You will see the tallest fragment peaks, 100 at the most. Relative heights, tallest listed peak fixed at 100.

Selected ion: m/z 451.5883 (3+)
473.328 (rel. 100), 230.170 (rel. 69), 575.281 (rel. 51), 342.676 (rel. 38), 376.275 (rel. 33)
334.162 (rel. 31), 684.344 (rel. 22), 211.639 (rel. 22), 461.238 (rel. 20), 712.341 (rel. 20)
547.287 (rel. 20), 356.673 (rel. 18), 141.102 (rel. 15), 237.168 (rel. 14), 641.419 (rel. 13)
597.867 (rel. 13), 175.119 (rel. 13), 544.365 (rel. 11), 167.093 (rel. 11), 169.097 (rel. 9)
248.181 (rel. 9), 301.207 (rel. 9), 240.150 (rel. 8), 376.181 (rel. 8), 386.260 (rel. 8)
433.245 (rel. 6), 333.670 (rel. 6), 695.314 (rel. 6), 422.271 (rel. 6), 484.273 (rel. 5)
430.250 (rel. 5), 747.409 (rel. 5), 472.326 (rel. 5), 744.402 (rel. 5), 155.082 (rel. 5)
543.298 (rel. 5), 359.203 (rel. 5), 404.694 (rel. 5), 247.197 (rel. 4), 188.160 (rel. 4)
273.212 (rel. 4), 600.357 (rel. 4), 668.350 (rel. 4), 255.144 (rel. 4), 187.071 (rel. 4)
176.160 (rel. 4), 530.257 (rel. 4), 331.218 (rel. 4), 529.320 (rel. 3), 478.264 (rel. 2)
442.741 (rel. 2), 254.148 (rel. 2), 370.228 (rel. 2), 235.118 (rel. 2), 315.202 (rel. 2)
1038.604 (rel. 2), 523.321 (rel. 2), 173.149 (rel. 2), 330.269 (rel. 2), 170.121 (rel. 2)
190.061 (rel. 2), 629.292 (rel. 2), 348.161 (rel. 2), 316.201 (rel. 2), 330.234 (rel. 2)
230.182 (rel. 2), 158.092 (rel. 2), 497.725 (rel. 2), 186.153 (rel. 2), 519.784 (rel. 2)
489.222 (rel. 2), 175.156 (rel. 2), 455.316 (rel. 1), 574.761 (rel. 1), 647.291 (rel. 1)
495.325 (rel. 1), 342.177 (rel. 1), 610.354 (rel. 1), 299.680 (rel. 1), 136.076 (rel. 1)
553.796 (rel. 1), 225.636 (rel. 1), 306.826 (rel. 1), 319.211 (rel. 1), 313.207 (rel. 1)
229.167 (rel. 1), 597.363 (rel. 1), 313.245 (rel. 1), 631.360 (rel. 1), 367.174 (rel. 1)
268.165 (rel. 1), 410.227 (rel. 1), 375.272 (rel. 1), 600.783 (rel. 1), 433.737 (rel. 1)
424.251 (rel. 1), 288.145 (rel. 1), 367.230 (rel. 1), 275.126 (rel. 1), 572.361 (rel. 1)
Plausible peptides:
#1 (tmt)-AC(cam)NHPAPK(tmt), probability 0.99
Theoretical neutral mass: 1351.7436 Da
Matched intensity: 58%
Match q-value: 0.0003
Protein: Properdin (CFP, P27918)
Position in protein: 162-169
Neutral mass: 1351.743 Da
Order not fixed by the main ion series: none
Interpreted peaks: y2 (473.328), cleaved tag (230.170), b3 (575.281), y1 (376.275), a4 (684.344), b2 (461.238), b4 (712.341), a3 (547.287), b4²⁺ (356.673), internal PA-CO (141.102), y2²⁺ (237.168), y4 (641.419), y3 (544.365), internal PA (169.097), b1 (301.207), a2 (433.245), b4-NH3 (695.314), a1 (273.212), internal HP (235.118), b4-NH3²⁺ (348.161), y2-H2O (455.316)

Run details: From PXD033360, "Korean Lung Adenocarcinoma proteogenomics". Biological source: Homo sapiens. Protease used: trypsin. Which instrument and fragmentation? Q Exactive and HCD.